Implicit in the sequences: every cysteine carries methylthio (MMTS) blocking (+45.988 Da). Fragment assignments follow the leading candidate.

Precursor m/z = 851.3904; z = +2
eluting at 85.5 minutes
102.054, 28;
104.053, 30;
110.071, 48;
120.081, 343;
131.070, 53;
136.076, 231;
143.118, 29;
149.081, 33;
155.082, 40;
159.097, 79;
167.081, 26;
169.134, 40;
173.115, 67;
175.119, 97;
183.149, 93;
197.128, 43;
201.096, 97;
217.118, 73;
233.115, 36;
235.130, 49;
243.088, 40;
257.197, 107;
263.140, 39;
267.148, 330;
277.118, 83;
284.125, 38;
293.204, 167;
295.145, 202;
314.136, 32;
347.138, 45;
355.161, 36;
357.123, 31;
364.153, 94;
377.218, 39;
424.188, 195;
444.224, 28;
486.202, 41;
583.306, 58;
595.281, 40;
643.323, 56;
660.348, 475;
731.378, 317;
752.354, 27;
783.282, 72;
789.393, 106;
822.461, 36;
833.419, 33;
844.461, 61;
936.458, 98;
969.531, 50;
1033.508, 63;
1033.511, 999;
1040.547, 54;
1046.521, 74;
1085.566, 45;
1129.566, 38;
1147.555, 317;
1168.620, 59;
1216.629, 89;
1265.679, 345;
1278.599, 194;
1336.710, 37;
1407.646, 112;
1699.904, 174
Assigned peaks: 175.119 = y1 +R, 377.218 = y3 +TT, 660.348 = y5 +PW, 789.393 = y6 +E, 936.458 = y7 +F, 1033.511 = y8 +P, 1147.555 = y9 +N, 1278.599 = y10 +M, 1407.646 = y11 +E, 295.145 = b2 +FF, 424.188 = b3 +E, 643.323 = y5-NH3, 267.148 = a2, 277.118 = internal-FE, 102.054 = imm. E, 104.053 = imm. M, 120.081 = imm. F
Peptide: FFEMNPFEPWTTR
Probability correct: 0.99
PTMs: none; Theoretical neutral mass: 1700.7657 Da; Explained intensity: 52%; Order taken from the database: P9-W10

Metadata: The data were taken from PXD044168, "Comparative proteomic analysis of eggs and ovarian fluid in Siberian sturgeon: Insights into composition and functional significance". Derived from Acipenser baerii. Protein cleavage by trypsin. These spectra were measured on Orbitrap Exploris 480.